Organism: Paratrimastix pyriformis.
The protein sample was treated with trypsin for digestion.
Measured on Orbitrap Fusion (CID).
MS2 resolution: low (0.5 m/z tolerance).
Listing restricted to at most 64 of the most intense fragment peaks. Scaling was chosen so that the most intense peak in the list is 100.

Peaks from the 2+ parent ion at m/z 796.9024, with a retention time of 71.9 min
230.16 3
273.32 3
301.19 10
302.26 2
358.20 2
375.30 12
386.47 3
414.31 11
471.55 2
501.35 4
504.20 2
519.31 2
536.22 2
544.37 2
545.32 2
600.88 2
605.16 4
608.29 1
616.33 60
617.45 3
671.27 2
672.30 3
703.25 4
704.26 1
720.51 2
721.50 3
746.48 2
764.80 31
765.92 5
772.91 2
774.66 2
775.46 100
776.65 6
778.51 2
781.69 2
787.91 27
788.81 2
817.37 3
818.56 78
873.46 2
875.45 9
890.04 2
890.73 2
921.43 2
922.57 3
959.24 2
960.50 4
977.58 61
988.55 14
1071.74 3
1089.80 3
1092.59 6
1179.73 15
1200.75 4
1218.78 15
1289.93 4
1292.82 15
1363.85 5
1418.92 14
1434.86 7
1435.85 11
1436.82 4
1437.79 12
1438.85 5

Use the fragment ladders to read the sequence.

The precursor's neutral mass is 1591.790 Da, given m/z 796.9024 and charge 2+.

Starting from water plus a proton (19.018), the y series reads from the C-terminus:
y ion 375.30: +356.28 = an unread stretch
y ion 775.46: +400.16 = an unread stretch
y ion 977.58: +202.12 = tentatively A + M, or D + S, or T + T, order unknown
y ion 1092.59: +115.01 = D
y ion 1179.73: +87.14 = S
y ion 1292.82: +113.09 = L/I
From the last y ion up to MH+: 299.98 = A with the terminal +229.16

b series | from N-terminus | start H+ (1.007):
b1 301.19: +300.18 = A with the terminal +229.16
b2 414.31: +113.12 = L/I
b3 501.35: +87.04 = S
b4 616.33: +114.98 = D
b6 818.56: +202.23 = tentatively A + M, or D + S, or T + T, order unknown
b7 875.45: +56.89 = G
b8 988.55: +113.10 = L/I
b9 1089.80: +101.25 = T
b10 1218.78: +128.98 = E
b11 1289.93: +71.15 = A
b12 1418.92: +128.99 = E
The last b ion falls 155.87 short of MH+ minus water, which corresponds to R

What the steps support is (tmt)-ALSD{202.23}GLTEAER; they leave the rest open. Each L may be isoleucine.

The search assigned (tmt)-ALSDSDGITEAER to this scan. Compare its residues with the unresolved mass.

202.23: SD, 202.059 by calculation
The whole peptide comes to 1591.789 Da, against 1591.790 measured.

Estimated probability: 0.99
Ions assigned: 375.30 is y3; 775.46 is y7; 977.58 is y9; 1092.59 is y10; 1179.73 is y11; 1292.82 is y12; 301.19 is b1; 414.31 is b2; 501.35 is b3; 616.33 is b4; 818.56 is b6; 875.45 is b7; 988.55 is b8; 1089.80 is b9; 1218.78 is b10; 1289.93 is b11; 1418.92 is b12; 873.46 is y8-NH3; 1071.74 is b9-H2O; 1200.75 is b10-H2O; 273.32 is a1; 386.47 is a2; 787.91 is precursor-H2O(2+); 617.45 is b4 iso1; 776.65 is y7 iso1